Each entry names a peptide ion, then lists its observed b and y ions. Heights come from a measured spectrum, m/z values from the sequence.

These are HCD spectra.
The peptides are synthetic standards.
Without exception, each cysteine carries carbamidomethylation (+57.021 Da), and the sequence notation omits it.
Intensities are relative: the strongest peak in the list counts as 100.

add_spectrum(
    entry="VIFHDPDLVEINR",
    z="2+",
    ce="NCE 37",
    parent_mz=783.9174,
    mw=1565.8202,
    ms2=[(175.12,13,"y1"),(213.16,14,"b2"),(289.16,2,"y2"),(402.25,7,"y3"),(531.29,2,"y4"),(604.31,4,"y10(2+)"),(612.31,5,"b5"),(630.36,6,"y5"),(743.44,27,"y6"),(858.47,1,"y7"),(955.52,100,"y8"),(1070.55,21,"y9"),(1207.61,5,"y10"),(1354.68,3,"y11")]
)

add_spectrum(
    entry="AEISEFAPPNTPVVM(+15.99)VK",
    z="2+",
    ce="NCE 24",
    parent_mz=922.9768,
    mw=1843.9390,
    ms2=[(147.11,1,"y1"),(201.09,3,"b2"),(246.18,1,"y2"),(314.17,3,"b3"),(393.22,3,"y3"),(401.20,2,"b4"),(492.29,2,"y4"),(500.78,1,"y9(2+)"),(530.25,4,"b5"),(549.30,14,"y10(2+)"),(584.82,1,"y11(2+)"),(658.36,1,"y12(2+)"),(677.31,8,"b6"),(688.41,6,"y6"),(722.88,1,"y13(2+)"),(748.35,21,"b7"),(766.39,1,"y14(2+)"),(789.45,2,"y7"),(845.40,1,"b8"),(903.50,1,"y8"),(1000.55,5,"y9"),(1056.50,1,"b10"),(1097.60,100,"y10"),(1157.55,2,"b11"),(1168.64,15,"y11"),(1315.71,6,"y12"),(1353.67,1,"b13"),(1444.75,1,"y13"),(1452.74,1,"b14"),(1531.78,1,"y14"),(1599.77,1,"b15")]
)

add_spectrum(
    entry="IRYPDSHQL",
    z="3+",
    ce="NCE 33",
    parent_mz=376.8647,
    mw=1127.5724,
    ms2=[(132.10,9,"y1"),(135.60,1,"b2(2+)"),(217.13,2,"b3(2+)"),(260.16,9,"y2"),(270.19,100,"b2"),(323.17,1,"b5(2+)"),(348.67,3,"y6(2+)"),(366.69,1,"b6(2+)"),(397.22,10,"y3"),(433.26,67,"b3"),(435.22,3,"b7(2+)"),(484.25,13,"y4"),(499.25,3,"b8(2+)"),(508.25,5,"y8(2+)"),(599.28,11,"y5"),(645.34,21,"b5"),(696.33,4,"y6"),(732.37,15,"b6"),(869.43,4,"b7")]
)

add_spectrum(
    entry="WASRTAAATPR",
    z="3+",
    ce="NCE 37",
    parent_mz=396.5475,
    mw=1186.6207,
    ms2=[(175.12,74,"y1"),(272.17,43,"y2"),(373.22,16,"y3"),(422.24,4,"y8(2+)"),(444.26,31,"y4"),(465.76,33,"y9(2+)"),(501.28,100,"y10(2+)"),(515.29,37,"y5"),(586.33,44,"y6"),(687.38,49,"y7")]
)

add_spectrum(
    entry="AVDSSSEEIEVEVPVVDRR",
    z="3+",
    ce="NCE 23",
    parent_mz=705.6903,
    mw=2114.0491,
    ms2=[(166.11,1,"y2(2+)"),(171.11,17,"b2"),(286.14,8,"b3"),(331.22,1,"y2"),(371.22,1,"y6(2+)"),(373.17,3,"b4"),(420.76,1,"y7(2+)"),(460.20,2,"b5"),(485.28,1,"y8(2+)"),(534.81,1,"y9(2+)"),(599.33,2,"y10(2+)"),(655.88,4,"y11(2+)"),(720.40,6,"y12(2+)"),(784.92,7,"y13(2+)"),(828.43,21,"y14(2+)"),(871.95,19,"y15(2+)"),(915.47,23,"y16(2+)"),(972.98,100,"y17(2+)")]
)

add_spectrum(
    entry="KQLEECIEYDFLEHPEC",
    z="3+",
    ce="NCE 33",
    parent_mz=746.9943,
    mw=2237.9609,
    ms2=[(179.05,86,"y1"),(257.16,6,"b2"),(308.09,7,"y2"),(314.67,6,"b5(2+)"),(370.24,16,"b3"),(394.68,10,"b6(2+)"),(405.14,100,"y3"),(466.20,3,"y7(2+)"),(499.29,23,"b4"),(542.20,35,"y4"),(597.28,3,"b9(2+)"),(628.33,32,"b5"),(671.25,25,"y5"),(784.33,39,"y6"),(788.36,64,"b6"),(901.44,41,"b7"),(931.40,31,"y7"),(1030.49,40,"b8"),(1046.42,31,"y8"),(1193.55,5,"b9"),(1209.49,20,"y9"),(1308.58,15,"b10"),(1338.53,6,"y10")]
)

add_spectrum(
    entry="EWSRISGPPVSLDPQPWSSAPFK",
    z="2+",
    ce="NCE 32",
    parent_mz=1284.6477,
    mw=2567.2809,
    ms2=[(147.11,7,"y1"),(294.18,11,"y2"),(391.23,57,"y3"),(462.27,14,"y4"),(549.30,9,"y5"),(559.26,5,"b4"),(636.34,15,"y6"),(672.35,2,"b5"),(759.38,6,"b6"),(816.40,10,"b7"),(822.41,2,"y7"),(825.42,1,"b15(2+)"),(873.94,1,"b16(2+)"),(913.45,1,"b8"),(919.47,32,"y8"),(1089.53,1,"b20(2+)"),(1109.57,12,"b10"),(1127.09,1,"y21(2+)"),(1144.58,58,"y10"),(1196.61,4,"b11"),(1220.13,2,"y22(2+)"),(1259.61,3,"y11"),(1309.69,7,"b12"),(1372.69,1,"y12"),(1424.72,100,"b13"),(1459.72,4,"y13"),(1649.83,18,"b15"),(1752.90,2,"y16"),(1896.95,1,"y18"),(1932.96,1,"b17")]
)

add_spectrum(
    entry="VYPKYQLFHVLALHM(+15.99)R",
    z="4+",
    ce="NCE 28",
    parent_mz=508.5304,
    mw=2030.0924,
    ms2=[(175.12,1,"y1"),(230.11,2,"y3(2+)"),(263.14,16,"b2"),(286.65,1,"y4(2+)"),(322.15,3,"y2"),(331.52,3,"y8(3+)"),(378.71,3,"y6(2+)"),(428.25,4,"y7(2+)"),(459.21,7,"y3"),(496.78,10,"y8(2+)"),(515.28,4,"y12(3+)"),(557.98,10,"y13(3+)"),(570.31,6,"y9(2+)"),(572.30,6,"y4"),(588.81,4,"b9(2+)"),(590.33,100,"y14(3+)"),(626.85,5,"y10(2+)"),(638.35,1,"b10(2+)"),(643.33,14,"y5"),(644.68,17,"y15(3+)"),(690.88,3,"y11(2+)"),(694.89,1,"b11(2+)"),(756.42,16,"y6"),(772.41,35,"y12(2+)"),(836.46,8,"y13(2+)"),(855.48,6,"b14(2+)"),(855.49,6,"y7"),(992.55,2,"y8")]
)